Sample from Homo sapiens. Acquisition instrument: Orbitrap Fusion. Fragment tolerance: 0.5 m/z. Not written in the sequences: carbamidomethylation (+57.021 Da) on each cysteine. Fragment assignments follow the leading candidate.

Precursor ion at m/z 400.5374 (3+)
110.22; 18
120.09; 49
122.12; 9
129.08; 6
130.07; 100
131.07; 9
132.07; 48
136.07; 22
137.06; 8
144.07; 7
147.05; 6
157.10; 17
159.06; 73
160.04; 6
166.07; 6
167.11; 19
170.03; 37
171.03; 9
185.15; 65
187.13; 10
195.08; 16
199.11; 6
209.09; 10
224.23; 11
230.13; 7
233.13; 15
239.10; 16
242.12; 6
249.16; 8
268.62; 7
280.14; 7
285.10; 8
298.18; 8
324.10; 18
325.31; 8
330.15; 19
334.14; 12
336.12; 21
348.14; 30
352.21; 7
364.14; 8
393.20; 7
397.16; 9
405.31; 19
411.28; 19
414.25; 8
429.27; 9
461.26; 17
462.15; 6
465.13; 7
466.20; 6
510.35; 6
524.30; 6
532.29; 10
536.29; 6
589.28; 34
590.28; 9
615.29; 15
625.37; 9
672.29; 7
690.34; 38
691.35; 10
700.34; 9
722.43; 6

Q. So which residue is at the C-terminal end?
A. That is arginine (R).

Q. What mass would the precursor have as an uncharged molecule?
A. 1198.590 Da. Working: subtract the proton mass 1.00728 from the m/z, then multiply by 3.

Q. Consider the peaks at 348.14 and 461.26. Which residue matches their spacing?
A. Subtraction gives 113.12, which matches the residue mass of leucine or isoleucine (L/I) (113.08).

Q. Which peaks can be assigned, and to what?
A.
y1	185.15
y2	348.14
y3	461.26
y4	532.29
y5	589.28
y6	690.34
y7++	414.25
y1-H2O	167.11
y2-H2O	330.15
y6-H2O	672.29
y7-H2O++	405.31
Y immonium	136.07
W immonium	159.06
y3 13C	462.15
y5 13C	590.28
y6 13C	691.35

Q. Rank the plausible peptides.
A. WWHTGALYR[Label:13C(6)15N(4)]
Estimated probability: 99%